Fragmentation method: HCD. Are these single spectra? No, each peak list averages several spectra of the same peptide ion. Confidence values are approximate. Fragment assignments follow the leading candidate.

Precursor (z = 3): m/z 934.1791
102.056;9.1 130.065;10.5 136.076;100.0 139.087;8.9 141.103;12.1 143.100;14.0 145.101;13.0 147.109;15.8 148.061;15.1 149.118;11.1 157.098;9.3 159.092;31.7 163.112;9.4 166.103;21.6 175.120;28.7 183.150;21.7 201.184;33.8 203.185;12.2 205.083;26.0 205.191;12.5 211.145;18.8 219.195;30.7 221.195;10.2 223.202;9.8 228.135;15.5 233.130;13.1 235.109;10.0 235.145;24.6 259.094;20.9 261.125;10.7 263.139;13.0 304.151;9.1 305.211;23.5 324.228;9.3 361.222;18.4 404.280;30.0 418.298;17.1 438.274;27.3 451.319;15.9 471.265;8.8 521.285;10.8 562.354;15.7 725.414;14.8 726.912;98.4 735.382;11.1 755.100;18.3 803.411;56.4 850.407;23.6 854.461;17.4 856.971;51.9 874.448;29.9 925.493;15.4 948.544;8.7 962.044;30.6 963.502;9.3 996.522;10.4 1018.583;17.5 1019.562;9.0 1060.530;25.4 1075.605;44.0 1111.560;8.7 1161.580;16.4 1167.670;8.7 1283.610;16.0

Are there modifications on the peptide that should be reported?
Yes, the peptide is modified: an iTRAQ 8-plex tag on the N-terminus and an iTRAQ 8-plex tag on K8.

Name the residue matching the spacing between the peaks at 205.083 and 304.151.
The two peaks differ by 99.068; this matches valine (V), residue mass 99.068.

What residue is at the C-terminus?
Glutamate, E.

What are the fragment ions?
[(102.056, "E immonium"), (136.076, "Y immonium"), (148.061, "y1"), (205.083, "y2"), (304.151, "y3"), (305.211, "intact tag"), (324.228, "internal-PLL"), (438.274, "internal-PLLN"), (471.265, "internal-PYPL"), (521.285, "b2"), (726.912, "b8^2+"), (735.382, "b4"), (850.407, "b5"), (856.971, "b10^2+"), (962.044, "b12^2+"), (963.502, "b6"), (1018.583, "b13^2+"), (1075.605, "b14^2+"), (1167.670, "b16^2+")]

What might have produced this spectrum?
1. (itraq8)-SEVDDLGK(itraq8)PYPLLNLAYVGE, probability 99%

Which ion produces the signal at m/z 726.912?
At m/z 726.912: b8^2+, corresponding to the first 8 residues (SEVDDLGK), charge 2+.

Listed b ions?
b2, b4, b5, b6, b8, b10, b12, b13, b14 and b16.

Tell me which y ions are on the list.
y1, y2 and y3.